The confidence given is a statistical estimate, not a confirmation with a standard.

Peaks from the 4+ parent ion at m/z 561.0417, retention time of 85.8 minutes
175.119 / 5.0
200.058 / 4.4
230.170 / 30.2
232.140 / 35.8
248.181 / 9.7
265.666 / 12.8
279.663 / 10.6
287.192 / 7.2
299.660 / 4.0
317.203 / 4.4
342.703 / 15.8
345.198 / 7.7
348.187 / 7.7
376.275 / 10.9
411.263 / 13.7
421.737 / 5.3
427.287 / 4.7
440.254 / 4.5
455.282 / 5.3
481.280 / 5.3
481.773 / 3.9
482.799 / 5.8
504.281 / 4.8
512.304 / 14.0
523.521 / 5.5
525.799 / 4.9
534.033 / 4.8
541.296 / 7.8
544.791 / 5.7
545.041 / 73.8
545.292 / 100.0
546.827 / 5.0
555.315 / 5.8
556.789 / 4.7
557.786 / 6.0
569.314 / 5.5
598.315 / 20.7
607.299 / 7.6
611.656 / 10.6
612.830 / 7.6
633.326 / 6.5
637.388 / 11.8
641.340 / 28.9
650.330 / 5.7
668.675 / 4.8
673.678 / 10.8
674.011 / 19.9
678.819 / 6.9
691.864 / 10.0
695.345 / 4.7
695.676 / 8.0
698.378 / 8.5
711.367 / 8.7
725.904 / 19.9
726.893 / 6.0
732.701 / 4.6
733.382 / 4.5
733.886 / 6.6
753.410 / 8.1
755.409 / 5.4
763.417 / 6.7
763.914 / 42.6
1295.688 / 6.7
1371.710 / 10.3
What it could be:
  [TMT6plex]-DGRGPM[Oxidation]TGSSGGDR[Dimethyl]GGFK[TMT6plex] (favoured)
  [TMT6plex]-DGRGP[Oxidation]MTGSSGGDR[Dimethyl]GGFK[TMT6plex] (outside chance)
From protein: TATA-binding protein-associated factor 2N (TAF15, Q92804)
Position in protein: 193-210
Peak labels (best match): 230.17 (intact tag), 279.66 (b3^2), 299.66 (b4-NH3^2), 317.20 (a1), 345.20 (b1), 348.19 (b5-NH3^2), 376.28 (y1), 411.26 (y5^2), 525.80 (y8^2), 541.30 (b3-NH3), 545.04 (prec-CH4SO^4), 545.29 (prec-CH4SO^4 M+1), 556.79 (prec-NH3^4), 569.31 (y9^2), 598.32 (b4-NH3), 612.83 (y10^2), 637.39 (y4), 641.34 (y11^2), 691.86 (y12^2)

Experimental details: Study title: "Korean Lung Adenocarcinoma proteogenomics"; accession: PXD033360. Species: Homo sapiens. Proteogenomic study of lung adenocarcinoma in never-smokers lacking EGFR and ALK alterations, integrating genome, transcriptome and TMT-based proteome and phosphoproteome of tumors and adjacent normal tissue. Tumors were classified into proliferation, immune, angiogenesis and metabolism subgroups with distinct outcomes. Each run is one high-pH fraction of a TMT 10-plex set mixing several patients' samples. Recorded for this sample: material: lung tissue; clinical group: never-smoker lung adenocarcinoma without EGFR or ALK alteration; extract: tryptic peptides, high-pH reversed-phase fraction, global proteome; fraction: 18. Digested with trypsin. Data were collected with HCD fragmentation on Q Exactive.